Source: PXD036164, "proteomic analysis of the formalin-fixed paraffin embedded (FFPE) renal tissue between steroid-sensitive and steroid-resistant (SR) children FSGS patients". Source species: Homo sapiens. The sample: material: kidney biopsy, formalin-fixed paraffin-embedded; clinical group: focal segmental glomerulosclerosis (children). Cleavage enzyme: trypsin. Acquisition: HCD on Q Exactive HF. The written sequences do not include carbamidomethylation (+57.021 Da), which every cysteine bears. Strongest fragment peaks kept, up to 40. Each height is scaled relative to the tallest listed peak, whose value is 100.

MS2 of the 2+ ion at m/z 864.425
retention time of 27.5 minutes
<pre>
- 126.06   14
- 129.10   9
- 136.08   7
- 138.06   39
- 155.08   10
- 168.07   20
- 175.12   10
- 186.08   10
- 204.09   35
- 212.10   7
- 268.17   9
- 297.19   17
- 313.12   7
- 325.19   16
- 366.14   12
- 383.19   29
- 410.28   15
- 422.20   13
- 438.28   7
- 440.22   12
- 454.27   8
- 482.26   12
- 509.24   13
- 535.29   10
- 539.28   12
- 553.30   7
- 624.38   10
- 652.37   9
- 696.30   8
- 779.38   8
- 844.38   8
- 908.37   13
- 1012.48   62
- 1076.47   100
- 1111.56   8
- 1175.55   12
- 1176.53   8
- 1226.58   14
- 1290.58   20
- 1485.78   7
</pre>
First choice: IGPGIDVPAPDM[Oxidation]STGER
ID confidence: high, 98%
Lower-ranked matches: -
Modified residues: oxidation on M12
Molecular formula: C72H118N20O27S
Calculated mass: 1726.8196 Da
Bonds covered: 9 of 16
Protein match: Glutamate dehydrogenase 1, mitochondrial (GLUD1, P00367)
Residues: 215-231
Organism: Homo sapiens
Observed mass: 1726.835 Da
Cleavage: one end was not made by the enzyme
Order taken from the database: I1-G2, P8-A9, P10-D11, M12-E16
Assigned peaks:
175.12: y1
212.10: internal GPG
268.17: b3
297.19: a4
325.19: b4
383.19: internal PGID
482.26: internal PGIDV
535.29: b6-H2O
553.30: b6
624.38: a7
652.37: b7
696.30: y6
779.38: y15 2+
844.38: y8-CH4SO
908.37: y8
1012.48: y10-CH4SO
1076.47: y10
1175.55: y11
1226.58: y12-CH4SO
1290.58: y12